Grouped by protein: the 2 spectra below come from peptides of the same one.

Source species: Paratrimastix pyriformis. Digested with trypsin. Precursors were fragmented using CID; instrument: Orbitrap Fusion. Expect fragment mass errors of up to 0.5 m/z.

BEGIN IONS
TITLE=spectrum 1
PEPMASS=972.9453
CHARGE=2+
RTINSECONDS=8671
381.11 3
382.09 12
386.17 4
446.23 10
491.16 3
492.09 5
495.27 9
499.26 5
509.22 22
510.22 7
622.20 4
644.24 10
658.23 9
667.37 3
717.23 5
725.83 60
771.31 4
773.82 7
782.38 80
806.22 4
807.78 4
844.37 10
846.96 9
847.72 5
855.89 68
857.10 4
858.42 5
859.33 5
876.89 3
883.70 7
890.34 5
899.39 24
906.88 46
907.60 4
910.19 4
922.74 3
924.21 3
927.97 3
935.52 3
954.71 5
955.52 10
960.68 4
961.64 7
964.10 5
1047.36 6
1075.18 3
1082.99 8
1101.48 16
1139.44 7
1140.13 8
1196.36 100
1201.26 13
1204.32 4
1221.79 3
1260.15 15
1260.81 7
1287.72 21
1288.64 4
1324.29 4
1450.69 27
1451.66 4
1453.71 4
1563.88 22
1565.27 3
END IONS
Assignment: (+229.16)-TDPNNSNEWYLFSE - 0.99
Marked peaks: 1450.69 is b10 | 1563.88 is b11 | 1287.72 is b9 | 1101.48 is b8 | 382.09 is y3 | 844.37 is y6 | 446.23 is b2 | 955.52 is b7-17 or y7-18 | 658.23 is y5 | 495.27 is y4 | 964.10 is prec-18^2+ | 858.42 is b6 | 771.31 is b5 | 1451.66 is b10 isotope

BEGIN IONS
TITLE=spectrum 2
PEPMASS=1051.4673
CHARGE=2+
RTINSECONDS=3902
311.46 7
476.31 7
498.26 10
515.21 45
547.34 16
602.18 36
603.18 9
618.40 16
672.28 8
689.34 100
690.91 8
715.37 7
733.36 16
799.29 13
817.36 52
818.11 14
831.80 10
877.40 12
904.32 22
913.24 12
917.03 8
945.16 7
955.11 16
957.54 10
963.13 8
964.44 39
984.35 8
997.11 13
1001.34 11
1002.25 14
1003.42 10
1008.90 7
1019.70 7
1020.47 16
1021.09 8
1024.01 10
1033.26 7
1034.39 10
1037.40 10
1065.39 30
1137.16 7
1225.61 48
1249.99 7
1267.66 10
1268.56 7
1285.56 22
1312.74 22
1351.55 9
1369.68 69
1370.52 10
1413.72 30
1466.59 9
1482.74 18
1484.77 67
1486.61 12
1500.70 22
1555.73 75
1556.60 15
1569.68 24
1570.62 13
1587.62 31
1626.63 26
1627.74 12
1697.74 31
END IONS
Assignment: YLQAAADGSC(+57.02)TFQSSPNER - 0.99
Marked peaks: 689.34 is y6 | 1555.73 is y14 | 1369.68 is y12 | 1484.77 is y13 | 817.36 is y7 | 1225.61 is y10 | 515.21 is y4 | 964.44 is y8 | 602.18 is y5 | 1587.62 is b15 | 1697.74 is y16 | 1413.72 is b13 | 1065.39 is y9 | 1626.63 is y15 | 1569.68 is b15-18 | 1312.74 is y11 | 1285.56 is b12 | 1500.70 is b14 | 1482.74 is b14-18 | 618.40 is b6 | 733.36 is b7 | 547.34 is b5 | 1020.47 is b10-17 | 1556.60 is y14 isotope | 799.29 is y7-18 | 1627.74 is y15 isotope | 877.40 is b9 | 1370.52 is y12 isotope | 1037.40 is b10 | 1267.66 is b12-18 | 498.26 is y4-17 | 1466.59 is y13-18 | 603.18 is y5 isotope | 1351.55 is y12-18 | 672.28 is y6-17 | 476.31 is b4 | 715.37 is b7-18

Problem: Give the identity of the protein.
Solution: Fascin-like domain-containing protein (PAPYR_8497, A0ABQ8UF56).

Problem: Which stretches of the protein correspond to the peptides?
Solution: YLQAAADGSCTFQSSPNER (282-300), TDPNNSNEWYLFSE (408-421).

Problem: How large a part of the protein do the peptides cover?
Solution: 33 of its 493 residues (7%).